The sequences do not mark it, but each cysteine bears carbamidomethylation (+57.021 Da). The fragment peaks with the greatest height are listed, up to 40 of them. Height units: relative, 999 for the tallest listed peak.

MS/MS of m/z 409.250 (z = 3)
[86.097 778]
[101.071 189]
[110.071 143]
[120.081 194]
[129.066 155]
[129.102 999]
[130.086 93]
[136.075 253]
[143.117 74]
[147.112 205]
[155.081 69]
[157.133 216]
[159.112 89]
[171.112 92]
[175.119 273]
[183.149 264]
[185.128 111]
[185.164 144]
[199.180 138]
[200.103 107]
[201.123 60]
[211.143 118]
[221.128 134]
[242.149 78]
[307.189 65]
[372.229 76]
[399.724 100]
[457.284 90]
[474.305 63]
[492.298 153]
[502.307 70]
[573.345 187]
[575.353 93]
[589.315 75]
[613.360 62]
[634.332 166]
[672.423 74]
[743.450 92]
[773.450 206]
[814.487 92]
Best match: GAALVAAVAAQKR (0.99)
Elemental formula: C53H96N18O15; Monoisotopic mass: 1224.7303 Da; Bond coverage: 8 of 12; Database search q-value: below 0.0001; Order taken from the database: G1-A2, A7-V8, A10-K12
Assigned peaks:
86.097 imm. L/I
101.071 a2
129.066 b2
175.119 y1
200.103 b3
242.149 VAA internal
372.229 y7 2+
457.284 y9 2+
502.307 y4
573.345 y5
743.450 y7
814.487 y8

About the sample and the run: Derived from Nasonia vitripennis. Digestion of the proteins employed trypsin. The peptides were measured on Q Exactive HF.